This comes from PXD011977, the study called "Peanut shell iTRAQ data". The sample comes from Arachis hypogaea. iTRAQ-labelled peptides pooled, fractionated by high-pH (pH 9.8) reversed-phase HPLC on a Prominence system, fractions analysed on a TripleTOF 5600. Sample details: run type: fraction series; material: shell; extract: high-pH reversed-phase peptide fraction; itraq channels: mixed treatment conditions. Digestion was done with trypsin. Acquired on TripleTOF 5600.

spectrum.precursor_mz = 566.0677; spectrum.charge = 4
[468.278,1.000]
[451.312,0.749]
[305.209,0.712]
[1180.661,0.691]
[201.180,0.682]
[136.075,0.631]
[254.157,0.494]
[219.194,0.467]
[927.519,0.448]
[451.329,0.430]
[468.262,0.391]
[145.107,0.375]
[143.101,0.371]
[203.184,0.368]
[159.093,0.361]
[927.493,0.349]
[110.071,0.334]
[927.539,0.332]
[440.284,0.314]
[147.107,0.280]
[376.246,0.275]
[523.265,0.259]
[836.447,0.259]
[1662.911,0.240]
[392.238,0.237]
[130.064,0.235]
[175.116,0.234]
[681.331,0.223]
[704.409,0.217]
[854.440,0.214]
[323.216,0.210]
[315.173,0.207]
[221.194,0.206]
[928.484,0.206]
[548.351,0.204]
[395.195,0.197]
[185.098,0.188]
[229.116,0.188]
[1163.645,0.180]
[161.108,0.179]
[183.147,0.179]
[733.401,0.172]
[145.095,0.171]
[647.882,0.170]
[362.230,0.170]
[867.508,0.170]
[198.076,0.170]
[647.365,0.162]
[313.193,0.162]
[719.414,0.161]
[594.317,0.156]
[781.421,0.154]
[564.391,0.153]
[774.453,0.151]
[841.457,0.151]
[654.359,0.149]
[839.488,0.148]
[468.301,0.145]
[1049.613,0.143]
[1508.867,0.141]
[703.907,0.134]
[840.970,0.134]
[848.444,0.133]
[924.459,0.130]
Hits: none found